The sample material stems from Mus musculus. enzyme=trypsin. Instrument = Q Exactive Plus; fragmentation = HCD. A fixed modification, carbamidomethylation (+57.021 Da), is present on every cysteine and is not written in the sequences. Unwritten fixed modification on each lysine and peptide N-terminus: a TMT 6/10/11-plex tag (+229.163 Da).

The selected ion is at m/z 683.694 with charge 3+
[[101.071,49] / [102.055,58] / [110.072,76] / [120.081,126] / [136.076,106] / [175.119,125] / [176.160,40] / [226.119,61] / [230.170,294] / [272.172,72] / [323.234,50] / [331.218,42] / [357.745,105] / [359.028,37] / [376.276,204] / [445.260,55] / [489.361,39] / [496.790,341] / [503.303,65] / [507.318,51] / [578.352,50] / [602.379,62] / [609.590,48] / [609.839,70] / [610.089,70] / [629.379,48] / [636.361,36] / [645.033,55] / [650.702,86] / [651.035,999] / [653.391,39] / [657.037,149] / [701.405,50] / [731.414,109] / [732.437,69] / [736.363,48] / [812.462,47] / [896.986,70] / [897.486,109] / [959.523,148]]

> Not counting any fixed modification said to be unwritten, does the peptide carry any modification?
Yes. Modification entry: phosphorylation on S10.

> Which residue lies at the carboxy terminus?
R, that is, arginine.

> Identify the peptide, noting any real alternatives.
TTAVEIDYDS(+79.97)LKR
Confidence: confident

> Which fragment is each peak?
102.055 imm(E)
136.076 imm(Y)
175.119 y1
230.170 whole tag
323.234 y3^2
331.218 b1
357.745 y4-H3PO4^2
496.790 y6-H3PO4^2
503.303 b3
651.035 parent-H3PO4^3
731.414 b5
812.462 y4
959.523 b7

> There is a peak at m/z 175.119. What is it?
m/z 175.119 is assigned as y1, that is, the last residue (R), charge 1+.

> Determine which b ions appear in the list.
b1, b3, b5 and b7.

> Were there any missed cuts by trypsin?
1: after K12.